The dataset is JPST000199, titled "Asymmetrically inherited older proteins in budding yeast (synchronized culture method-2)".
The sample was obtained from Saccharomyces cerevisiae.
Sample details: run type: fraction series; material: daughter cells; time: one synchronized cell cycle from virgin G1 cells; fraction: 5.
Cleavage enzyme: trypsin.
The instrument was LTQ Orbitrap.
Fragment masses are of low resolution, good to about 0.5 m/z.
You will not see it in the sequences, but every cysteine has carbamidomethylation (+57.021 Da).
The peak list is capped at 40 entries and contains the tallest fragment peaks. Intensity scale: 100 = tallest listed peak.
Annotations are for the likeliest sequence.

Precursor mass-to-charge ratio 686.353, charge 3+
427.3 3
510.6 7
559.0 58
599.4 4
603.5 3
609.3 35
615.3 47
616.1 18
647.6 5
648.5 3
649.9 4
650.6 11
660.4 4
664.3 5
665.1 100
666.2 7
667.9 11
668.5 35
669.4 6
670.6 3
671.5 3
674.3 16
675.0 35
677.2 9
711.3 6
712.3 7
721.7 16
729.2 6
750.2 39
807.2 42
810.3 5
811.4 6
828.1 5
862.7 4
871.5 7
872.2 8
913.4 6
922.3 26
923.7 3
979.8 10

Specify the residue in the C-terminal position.
Arginine, R.

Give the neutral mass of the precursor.
Take the m/z, subtract 1.00728, multiply what remains by 3, and you get 2056.037 Da.

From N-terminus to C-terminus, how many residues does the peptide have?
19 residues in total.

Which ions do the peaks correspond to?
{"674.3": "y6", "615.3": "y11²⁺", "665.1": "y12²⁺ +V", "721.7": "y13²⁺ +I", "750.2": "y14²⁺ +G", "807.2": "y15²⁺ +N", "871.5": "y16²⁺ +E", "922.3": "y17²⁺ +T", "979.8": "y18²⁺ +D", "729.2": "b7", "711.3": "b7-H2O", "810.3": "b8-H2O", "559.0": "b5 or y10²⁺"}

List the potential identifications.
* VDTENGIVIPHAHGDEVVR | 0.99

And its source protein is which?
Uncharacterized WD repeat-containing protein YNL035C (YNL035C, P53962), residues 278 to 296.

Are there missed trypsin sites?
None.

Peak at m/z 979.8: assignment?
m/z 979.8 is assigned as y18²⁺, that is, the last 18 residues (DTENGIVIPHAHGDEVVR), charge 2+.